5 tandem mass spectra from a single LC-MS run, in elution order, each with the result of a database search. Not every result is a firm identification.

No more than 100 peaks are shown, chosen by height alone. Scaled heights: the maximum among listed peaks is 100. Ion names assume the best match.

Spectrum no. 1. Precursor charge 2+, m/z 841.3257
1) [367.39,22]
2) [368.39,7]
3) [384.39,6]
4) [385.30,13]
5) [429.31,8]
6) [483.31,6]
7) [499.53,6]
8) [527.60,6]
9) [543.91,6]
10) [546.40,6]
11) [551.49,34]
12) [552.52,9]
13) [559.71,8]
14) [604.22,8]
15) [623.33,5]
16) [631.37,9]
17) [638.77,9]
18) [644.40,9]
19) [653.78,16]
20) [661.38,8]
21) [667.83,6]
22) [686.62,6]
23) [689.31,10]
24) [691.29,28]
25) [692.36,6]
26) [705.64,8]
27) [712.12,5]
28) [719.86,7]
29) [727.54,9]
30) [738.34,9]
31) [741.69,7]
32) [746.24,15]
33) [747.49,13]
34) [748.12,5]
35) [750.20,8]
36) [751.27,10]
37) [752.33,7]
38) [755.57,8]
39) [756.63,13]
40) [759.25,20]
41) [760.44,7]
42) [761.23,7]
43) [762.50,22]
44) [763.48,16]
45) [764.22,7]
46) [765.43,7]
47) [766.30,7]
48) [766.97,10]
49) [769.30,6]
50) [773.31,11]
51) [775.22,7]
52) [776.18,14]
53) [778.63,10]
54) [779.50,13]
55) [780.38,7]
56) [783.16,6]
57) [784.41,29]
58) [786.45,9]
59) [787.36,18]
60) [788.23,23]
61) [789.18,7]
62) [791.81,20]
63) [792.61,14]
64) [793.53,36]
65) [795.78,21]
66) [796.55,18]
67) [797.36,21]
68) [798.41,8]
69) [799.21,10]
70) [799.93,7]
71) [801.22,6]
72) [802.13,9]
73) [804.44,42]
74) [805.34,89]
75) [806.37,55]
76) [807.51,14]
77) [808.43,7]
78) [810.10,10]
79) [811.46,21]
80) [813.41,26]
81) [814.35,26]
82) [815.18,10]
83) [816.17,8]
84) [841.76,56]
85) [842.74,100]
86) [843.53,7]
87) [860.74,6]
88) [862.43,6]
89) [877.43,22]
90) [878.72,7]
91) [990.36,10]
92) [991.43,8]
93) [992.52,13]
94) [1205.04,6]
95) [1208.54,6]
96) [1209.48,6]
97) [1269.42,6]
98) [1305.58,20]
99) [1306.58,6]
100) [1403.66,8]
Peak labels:
- 604.22: y(4)
- 691.29: y(5)
- 877.43: y(7)
- 992.52: y(8)
- 1208.54: y(10)
- 1305.58: y(11)
- 689.31: b(6)
- 804.44: b(7)
- 990.36: b(9)
- 786.45: b(7)-18
- 661.38: a(6)
- 692.36: y(5) iso1
- 1306.58: y(11) iso1
Proposed peptide: YPDPSEDADSSY(ph)VR at M+1
Probability correct: 70%
Runners-up: YPDPSEDADSS(ph)YVR at M+1 (20%); YPDPSEDADS(ph)SYVR at M+1 (5%)
From protein: Sprouty-related, EVH1 domain-containing protein 2 (SPRED2, Q7Z698); Precursor neutral mass: 1680.637 Da (M+1 peak)

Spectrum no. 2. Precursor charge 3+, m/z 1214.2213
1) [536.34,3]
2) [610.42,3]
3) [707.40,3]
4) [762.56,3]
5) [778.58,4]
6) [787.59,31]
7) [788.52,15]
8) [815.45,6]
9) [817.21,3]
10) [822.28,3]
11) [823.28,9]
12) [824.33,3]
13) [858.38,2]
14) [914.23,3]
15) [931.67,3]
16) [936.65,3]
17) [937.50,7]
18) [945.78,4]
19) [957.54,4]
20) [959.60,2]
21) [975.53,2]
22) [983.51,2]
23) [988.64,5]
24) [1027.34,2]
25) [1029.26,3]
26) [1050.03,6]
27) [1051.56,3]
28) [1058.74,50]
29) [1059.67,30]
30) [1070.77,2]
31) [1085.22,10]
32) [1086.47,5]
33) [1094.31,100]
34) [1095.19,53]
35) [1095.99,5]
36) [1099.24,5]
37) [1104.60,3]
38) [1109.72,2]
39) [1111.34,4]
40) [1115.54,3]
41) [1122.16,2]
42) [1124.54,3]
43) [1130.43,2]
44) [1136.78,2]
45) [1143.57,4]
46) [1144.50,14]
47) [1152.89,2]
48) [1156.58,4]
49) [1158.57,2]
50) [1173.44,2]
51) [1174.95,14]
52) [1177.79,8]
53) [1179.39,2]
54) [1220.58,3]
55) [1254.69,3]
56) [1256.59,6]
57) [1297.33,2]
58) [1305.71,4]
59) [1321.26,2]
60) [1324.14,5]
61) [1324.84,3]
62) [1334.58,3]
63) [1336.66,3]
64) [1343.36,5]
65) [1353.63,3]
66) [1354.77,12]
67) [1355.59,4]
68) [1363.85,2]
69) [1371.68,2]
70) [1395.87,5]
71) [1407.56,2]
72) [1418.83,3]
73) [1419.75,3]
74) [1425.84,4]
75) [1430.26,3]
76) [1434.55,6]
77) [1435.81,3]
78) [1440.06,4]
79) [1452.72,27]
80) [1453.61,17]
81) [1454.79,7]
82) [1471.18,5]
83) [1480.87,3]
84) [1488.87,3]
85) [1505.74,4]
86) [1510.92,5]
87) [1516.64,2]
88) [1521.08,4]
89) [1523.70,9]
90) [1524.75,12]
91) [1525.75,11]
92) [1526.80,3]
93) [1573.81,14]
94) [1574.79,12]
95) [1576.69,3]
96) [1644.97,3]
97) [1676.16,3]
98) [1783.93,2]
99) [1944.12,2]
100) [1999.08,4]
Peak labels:
- 823.28: y(7)
- 1051.56: y(9)
- 1058.74: y(22)^2
- 1094.31: y(23)^2
- 1144.50: y(24)^2
- 1430.26: y(30)^2
- 1480.87: y(31)^2
- 1644.97: y(35)^2
- 536.34: b(5)
- 1254.69: b(13)
- 1353.63: b(14)
- 1452.72: b(15)
- 1523.70: b(16)
- 1156.58: b(13)-98
- 1354.77: b(15)-98
- 1425.84: b(16)-98
- 1505.74: b(16)-18
- 824.33: y(7) iso1
- 1355.59: b(15)-98 iso1
- 1453.61: b(15) iso1
Proposed peptide: LAS[+79.9663]PSGSTSSGLEVVAPEGTSAPGGGPGTLDDSATIC[+58.0055]R at M+1
Probability correct: 70%
Runners-up: LASPS[+79.9663]GSTSSGLEVVAPEGTSAPGGGPGTLDDSATIC[+58.0055]R at M+1 (10%); LASPSGS[+79.9663]TSSGLEVVAPEGTSAPGGGPGTLDDSATIC[+58.0055]R at M+1 (5%)
From protein: Transcription intermediary factor 1-beta (TRIM28, Q13263); Precursor neutral mass: 3639.642 Da (M+1 peak)

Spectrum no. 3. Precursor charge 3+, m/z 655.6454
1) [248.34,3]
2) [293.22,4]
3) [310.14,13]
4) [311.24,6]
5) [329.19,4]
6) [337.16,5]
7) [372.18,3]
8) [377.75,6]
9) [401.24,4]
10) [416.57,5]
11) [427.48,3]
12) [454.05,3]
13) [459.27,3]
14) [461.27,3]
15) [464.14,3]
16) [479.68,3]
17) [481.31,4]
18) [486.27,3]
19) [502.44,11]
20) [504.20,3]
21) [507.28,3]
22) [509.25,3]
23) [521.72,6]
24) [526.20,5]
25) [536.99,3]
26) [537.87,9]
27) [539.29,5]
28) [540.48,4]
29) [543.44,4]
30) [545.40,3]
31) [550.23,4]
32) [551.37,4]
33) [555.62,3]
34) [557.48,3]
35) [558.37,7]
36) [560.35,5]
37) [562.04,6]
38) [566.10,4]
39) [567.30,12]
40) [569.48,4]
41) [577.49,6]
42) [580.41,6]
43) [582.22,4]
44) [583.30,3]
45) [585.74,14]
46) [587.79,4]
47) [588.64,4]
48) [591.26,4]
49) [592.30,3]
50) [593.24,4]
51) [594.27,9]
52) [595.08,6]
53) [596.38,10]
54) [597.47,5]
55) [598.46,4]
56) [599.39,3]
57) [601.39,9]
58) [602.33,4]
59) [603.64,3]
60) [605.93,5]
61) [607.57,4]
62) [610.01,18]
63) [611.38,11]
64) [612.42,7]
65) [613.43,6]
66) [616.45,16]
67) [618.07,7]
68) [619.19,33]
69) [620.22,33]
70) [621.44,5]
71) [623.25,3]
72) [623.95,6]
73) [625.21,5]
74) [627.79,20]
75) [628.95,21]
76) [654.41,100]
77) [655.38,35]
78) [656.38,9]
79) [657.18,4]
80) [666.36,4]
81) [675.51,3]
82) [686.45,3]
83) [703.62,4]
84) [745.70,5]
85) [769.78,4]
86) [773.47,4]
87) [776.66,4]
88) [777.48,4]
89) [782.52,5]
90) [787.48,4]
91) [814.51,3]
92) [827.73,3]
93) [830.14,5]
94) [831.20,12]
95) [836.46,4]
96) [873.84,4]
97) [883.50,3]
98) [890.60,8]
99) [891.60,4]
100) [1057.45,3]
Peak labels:
- 401.24: y(3)
- 502.44: y(4)
- 616.45: y(5)
- 703.62: y(6)
- 537.87: y(8)^2
- 787.48: y(13)^2
- 777.48: b(7)
- 890.60: b(8)
- 567.30: b(9)^2
- 782.52: b(13)^2
- 891.60: b(8) iso1
Proposed peptide: FQDGDLTLY(ph)QSNTILR at M+1
Probability correct: 99%
Runners-up: none
Modified residues: phosphorylation on Y9; From protein: Glutathione S-transferase P (GSTP1, P09211); Precursor neutral mass: 1963.914 Da (M+1 peak); Residues the ladder does not order: F1-D3, G4-T7, I14-R16

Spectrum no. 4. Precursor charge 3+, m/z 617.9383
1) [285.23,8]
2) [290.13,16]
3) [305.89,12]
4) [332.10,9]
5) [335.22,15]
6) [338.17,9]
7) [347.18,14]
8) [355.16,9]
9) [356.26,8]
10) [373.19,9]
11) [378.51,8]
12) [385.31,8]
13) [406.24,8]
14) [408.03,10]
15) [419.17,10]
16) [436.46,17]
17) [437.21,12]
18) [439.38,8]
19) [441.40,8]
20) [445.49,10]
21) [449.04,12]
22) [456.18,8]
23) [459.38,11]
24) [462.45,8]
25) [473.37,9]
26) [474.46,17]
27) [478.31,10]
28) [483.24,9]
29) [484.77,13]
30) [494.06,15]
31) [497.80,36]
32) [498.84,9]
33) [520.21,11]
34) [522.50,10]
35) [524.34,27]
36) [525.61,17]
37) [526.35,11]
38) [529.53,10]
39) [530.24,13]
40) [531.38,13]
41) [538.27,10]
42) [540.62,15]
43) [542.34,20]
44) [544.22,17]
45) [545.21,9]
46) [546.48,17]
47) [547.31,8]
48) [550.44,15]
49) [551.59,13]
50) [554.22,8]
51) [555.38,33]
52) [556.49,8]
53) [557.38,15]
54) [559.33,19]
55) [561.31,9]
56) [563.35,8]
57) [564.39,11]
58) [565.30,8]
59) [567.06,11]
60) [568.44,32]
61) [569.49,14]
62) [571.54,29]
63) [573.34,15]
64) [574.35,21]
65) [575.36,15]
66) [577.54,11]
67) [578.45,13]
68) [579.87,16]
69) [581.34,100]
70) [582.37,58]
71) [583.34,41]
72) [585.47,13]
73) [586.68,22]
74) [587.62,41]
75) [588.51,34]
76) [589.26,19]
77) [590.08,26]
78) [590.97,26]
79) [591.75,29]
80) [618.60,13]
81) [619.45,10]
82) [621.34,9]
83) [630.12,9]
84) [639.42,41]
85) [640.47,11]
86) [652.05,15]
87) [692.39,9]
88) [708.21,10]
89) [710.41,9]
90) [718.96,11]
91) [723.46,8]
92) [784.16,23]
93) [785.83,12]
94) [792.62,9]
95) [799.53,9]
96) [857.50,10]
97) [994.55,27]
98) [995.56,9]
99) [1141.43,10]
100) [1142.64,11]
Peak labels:
- 290.13: y(2)
- 524.34: y(4)
- 639.42: y(5)
- 710.41: y(6)
- 857.50: y(7)
- 792.62: y(13)^2
- 994.55: b(9)
- 497.80: b(9)^2
- 571.54: b(10)^2
- 640.47: y(5) iso1
- 995.56: b(9) iso1
Proposed peptide: APVPTGEVY(ph)FADSFDR at M+1
Probability correct: 95%
Runners-up: none
Modified residues: phosphorylation on Y9; From protein: Calnexin (CANX, P27824); Precursor neutral mass: 1850.793 Da (M+1 peak); Residues the ladder does not order: A1-V3, P4-Y9, S13-F14, D15-R16

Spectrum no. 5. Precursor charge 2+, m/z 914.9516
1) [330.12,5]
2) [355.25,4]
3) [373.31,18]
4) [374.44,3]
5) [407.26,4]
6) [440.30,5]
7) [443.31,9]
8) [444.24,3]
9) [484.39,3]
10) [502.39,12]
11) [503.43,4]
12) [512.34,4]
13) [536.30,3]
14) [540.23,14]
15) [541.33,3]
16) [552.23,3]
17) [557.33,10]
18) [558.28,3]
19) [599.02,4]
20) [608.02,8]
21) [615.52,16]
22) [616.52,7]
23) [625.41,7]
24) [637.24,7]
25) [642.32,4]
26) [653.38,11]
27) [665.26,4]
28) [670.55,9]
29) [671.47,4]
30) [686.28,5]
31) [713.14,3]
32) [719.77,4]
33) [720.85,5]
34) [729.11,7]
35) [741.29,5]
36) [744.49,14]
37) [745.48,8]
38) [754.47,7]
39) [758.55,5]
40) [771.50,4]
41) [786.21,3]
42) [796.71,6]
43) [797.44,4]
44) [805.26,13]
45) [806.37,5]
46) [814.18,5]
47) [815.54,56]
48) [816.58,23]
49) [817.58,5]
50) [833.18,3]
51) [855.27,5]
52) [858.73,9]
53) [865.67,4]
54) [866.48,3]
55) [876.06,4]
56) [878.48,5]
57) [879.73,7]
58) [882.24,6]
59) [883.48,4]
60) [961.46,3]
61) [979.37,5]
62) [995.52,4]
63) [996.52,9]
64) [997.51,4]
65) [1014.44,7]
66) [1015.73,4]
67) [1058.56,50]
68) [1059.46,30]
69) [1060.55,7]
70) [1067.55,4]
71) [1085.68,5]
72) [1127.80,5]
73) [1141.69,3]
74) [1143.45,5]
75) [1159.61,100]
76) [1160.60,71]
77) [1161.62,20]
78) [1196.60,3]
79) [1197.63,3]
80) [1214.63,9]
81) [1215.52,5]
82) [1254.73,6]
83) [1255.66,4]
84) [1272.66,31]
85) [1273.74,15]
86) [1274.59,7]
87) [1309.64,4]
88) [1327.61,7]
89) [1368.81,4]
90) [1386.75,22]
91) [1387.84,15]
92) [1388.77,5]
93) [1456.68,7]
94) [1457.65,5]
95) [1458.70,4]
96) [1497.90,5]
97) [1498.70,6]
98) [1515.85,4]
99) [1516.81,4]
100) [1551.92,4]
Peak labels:
- 373.31: y(3)
- 502.39: y(4)
- 615.52: y(5)
- 744.49: y(6)
- 815.54: y(7)
- 1058.56: y(8)
- 1159.61: y(9)
- 1272.66: y(10)
- 1386.75: y(11)
- 1515.85: y(12)
- 858.73: y(14)^2
- 443.31: b(4)
- 557.33: b(5)
- 670.55: b(6)
- 771.50: b(7)
- 1014.44: b(8)
- 1214.63: b(10)
- 1327.61: b(11)
- 1456.68: b(12)
- 484.39: y(4)-18
- 797.44: y(7)-18
- 1141.69: y(9)-18
- 1254.73: y(10)-18
- 1368.81: y(11)-18
- 540.23: b(5)-17
- 653.38: b(6)-17
- 754.47: b(7)-17
- 996.52: b(8)-18
- 1067.55: b(9)-18
- 1196.60: b(10)-18
- 1309.64: b(11)-18
- 642.32: a(6)
- 374.44: y(3) iso1
- 444.24: b(4) iso1
- 503.43: y(4) iso1
- 541.33: b(5)-17 iso1
- 558.28: b(5) iso1
- 616.52: y(5) iso1
- 671.47: b(6) iso1
- 745.48: y(6) iso1
- 816.58: y(7) iso1
- 1059.46: y(8) iso1
- 1160.60: y(9) iso1
- 1215.52: b(10) iso1
- 1273.74: y(10) iso1
- 1387.84: y(11) iso1
- 1457.65: b(12) iso1
- 1516.81: y(12) iso1
Proposed peptide: IAEENLTY(ph)AELELIK
Probability correct: 99%
Runners-up: none
Modified residues: phosphorylation on Y8; From protein: V-set and transmembrane domain-containing protein 4 (VSTM4, Q8IW00); Precursor neutral mass: 1827.889 Da; Residues the ladder does not order: A2-E3, L13-K15

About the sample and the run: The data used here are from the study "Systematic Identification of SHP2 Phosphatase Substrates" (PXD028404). Sample organism: Homo sapiens. The study identifies direct substrates of the tyrosine phosphatase SHP2 (PTPN11) by combining three phosphoproteomic experiments in SHP2-knockout HEK293 cells re-expressing wild-type or substrate-trapping (C459S/D425A) SHP2 after EGF stimulation. The experiments are pull-down of the trapping mutant complex, global phosphotyrosine profiling, and an in vitro dephosphorylation assay of vanadate-released trapped substrates. DOK1 pull-downs were used for validation. Recorded for this sample: strain: HEK293 SHP2 knockout; material: cells; genotype: wild-type SHP2; treatment: EGF; extract: global, PT66 phosphotyrosine antibody and PolyMAC enrichment. The protease used was trypsin. MS instrument: LTQ Orbitrap Velos | fragmentation: CID. Low-resolution MS/MS; allow 0.5 m/z on fragment masses.